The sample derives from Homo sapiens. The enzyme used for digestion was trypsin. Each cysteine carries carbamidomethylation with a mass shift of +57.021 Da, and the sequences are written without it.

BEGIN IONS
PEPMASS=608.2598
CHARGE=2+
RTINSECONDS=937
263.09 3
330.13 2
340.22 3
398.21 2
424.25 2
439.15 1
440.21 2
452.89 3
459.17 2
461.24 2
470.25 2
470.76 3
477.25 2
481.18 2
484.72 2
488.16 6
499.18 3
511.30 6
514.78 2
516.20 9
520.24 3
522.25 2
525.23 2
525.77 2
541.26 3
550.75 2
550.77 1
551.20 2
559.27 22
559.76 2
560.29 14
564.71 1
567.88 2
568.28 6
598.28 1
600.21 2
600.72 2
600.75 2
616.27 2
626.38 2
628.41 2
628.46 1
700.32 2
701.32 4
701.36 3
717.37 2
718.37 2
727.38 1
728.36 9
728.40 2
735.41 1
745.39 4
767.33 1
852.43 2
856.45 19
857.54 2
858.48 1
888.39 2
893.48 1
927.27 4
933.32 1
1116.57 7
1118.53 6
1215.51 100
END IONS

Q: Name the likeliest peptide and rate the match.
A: REDDVIKT[Phospho]C (very high)

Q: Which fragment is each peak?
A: 488.16 -> y3, 700.32 -> y5, 516.20 -> b4, 728.36 -> b6, 856.45 -> b7, 717.37 -> y6-H3PO4, 499.18 -> b4-NH3, 470.25 -> b8-H3PO4 2+, 559.27 -> precursor-H3PO4 2+, 1215.51 -> precursor, 330.13 -> int(DDV)